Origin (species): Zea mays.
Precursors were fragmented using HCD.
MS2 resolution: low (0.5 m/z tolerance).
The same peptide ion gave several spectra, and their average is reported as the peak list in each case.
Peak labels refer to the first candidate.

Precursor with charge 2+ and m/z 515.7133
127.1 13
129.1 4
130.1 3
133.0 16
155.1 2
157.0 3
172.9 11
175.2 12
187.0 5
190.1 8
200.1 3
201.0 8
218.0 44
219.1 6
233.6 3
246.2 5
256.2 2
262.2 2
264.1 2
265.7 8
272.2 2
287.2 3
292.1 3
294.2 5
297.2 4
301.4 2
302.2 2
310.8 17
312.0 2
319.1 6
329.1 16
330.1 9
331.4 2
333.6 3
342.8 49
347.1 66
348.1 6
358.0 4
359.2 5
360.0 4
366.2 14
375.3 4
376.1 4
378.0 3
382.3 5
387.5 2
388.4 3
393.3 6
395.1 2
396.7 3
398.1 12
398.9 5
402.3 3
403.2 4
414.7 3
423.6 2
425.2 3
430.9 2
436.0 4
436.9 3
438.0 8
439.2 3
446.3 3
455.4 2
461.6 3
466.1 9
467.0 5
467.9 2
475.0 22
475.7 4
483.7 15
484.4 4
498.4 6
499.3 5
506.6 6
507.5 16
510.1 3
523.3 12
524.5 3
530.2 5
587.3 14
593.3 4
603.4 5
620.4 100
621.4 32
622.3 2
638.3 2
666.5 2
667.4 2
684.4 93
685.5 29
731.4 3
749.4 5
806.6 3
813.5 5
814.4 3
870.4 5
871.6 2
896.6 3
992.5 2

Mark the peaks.
133.0 = a1; 175.2 = y1; 190.1 = a2; 200.1 = b2-H2O; 201.0 = b2-NH3; 218.0 = b2; 246.2 = y2; 265.7 = y4++; 319.1 = a3; 329.1 = b3-H2O; 342.8 = y6++; 347.1 = b3; 393.3 = y3; 507.5 = precursor-NH3++; 530.2 = y4; 587.3 = y5; 638.3 = b6; 684.4 = y6; 685.5 = y6 M+1; 870.4 = y8; 871.6 = y8 M+1

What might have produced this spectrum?
C[Carbamidomethyl]GEPGHM[Oxidation]AR (0.99)

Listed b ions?
b2, b3 and b6.

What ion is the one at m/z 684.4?
Peak at m/z 684.4, assigned y6: the last 6 residues (PGHMAR), charge 1+.